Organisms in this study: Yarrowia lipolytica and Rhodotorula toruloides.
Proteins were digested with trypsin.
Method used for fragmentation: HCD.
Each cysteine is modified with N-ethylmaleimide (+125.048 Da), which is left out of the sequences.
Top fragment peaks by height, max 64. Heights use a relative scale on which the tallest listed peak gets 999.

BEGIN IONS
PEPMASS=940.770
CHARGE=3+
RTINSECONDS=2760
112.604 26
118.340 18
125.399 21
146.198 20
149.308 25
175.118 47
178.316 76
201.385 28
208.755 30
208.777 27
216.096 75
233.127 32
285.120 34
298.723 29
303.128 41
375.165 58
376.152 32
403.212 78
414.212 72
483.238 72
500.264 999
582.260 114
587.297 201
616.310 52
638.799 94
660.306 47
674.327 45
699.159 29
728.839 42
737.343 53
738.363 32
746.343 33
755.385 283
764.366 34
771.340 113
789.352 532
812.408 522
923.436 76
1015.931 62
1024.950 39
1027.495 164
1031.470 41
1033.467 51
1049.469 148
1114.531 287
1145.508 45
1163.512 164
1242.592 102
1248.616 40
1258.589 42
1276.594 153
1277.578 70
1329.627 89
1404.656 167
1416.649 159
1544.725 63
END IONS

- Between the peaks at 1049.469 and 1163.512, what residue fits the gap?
  The spacing of 114.043 matches asparagine (N), whose residue mass is 114.043.

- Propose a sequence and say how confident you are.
  - EQRPYDPYNLQSSQSSQGPASPPMR (confidence 99%)

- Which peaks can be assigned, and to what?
  y1 175.12, y3 403.21, y4 500.26, y5 587.30, y7 755.39, y8 812.41, y10 1027.50, y11 1114.53, y12 1242.59, y13 1329.63, y14 1416.65, y15 1544.73, b3 414.21, b5 674.33, b6 789.35, b8 1049.47, b9 1163.51, b9^2+ 582.26, b10 1276.59, b10^2+ 638.80, b11 1404.66, b12^2+ 746.34, b18^2+ 1033.47, y4-NH3 483.24, y7-NH3 738.36, y9-NH3 923.44, b6-H2O 771.34, b8-H2O 1031.47, b9-H2O 1145.51, b10-H2O 1258.59, b12-H2O^2+ 737.34, b18-NH3^2+ 1024.95, internal QS 216.10, internal QSS-H2O 285.12, internal QSS 303.13, internal PYN 375.17, internal PYD 376.15, internal PYNLQ 616.31

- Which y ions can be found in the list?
  y1, y3, y4, y5, y7, y8, y10, y11, y12, y13, y14 and y15.

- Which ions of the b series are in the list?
  b3, b5, b6, b8, b9, b10, b11, b12 and b18.

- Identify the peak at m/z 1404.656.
  Peak m/z 1404.656 -> b11: the first 11 residues (EQRPYDPYNLQ), charge 1+.